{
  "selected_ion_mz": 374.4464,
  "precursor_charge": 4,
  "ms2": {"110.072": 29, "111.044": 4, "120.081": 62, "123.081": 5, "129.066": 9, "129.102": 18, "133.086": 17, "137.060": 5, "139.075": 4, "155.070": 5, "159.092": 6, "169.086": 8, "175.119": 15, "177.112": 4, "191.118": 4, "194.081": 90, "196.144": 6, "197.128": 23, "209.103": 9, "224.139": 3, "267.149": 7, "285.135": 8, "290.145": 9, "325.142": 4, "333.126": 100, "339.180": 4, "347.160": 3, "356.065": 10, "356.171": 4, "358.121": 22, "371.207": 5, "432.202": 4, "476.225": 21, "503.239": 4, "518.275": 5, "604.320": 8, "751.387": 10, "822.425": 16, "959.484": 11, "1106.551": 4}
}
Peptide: QIFFHAFKWDR
Est. probability: 99%
PTMs: none; Chemical formula: C74H99N19O15; Theoretical neutral mass: 1493.7568 Da; Intensity explained: 37%; Bonds covered: 8 of 10; Source protein: Phycobilisome rod-core linker polypeptide CpcG (cpcG, P73093); Location: 52-62; Observed mass: 1493.756 Da
Peak labels: 110.072 (immonium H) | 120.081 (immonium F) | 159.092 (immonium W) | 175.119 (y1) | 224.139 (b2-H2O) | 290.145 (y2) | 356.171 (internal-FHA) | 371.207 (b3-H2O) | 432.202 (internal-FFH) | 476.225 (y3) | 503.239 (internal-FFHA) | 518.275 (b4-H2O) | 604.320 (y4) | 751.387 (y5) | 822.425 (y6) | 959.484 (y7) | 1106.551 (y8)

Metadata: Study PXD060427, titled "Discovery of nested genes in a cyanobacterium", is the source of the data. Biological source: Synechocystis sp. PCC 6803. Experimental condition: strain: PCC 6803; material: cells; genotype: wild type with plasmid pVZ322S expressing Chr1_116115-3xFLAG; treatment: bait: Chr1_116115-3xFLAG; time: 24 h after rhamnose induction; medium: CD medium (high-density cultivation); extract: anti-FLAG co-immunoprecipitation eluate. Digested with trypsin. The instrument used was Q Exactive HF. The software merged each recognised isotope cluster into one peak at charge 1.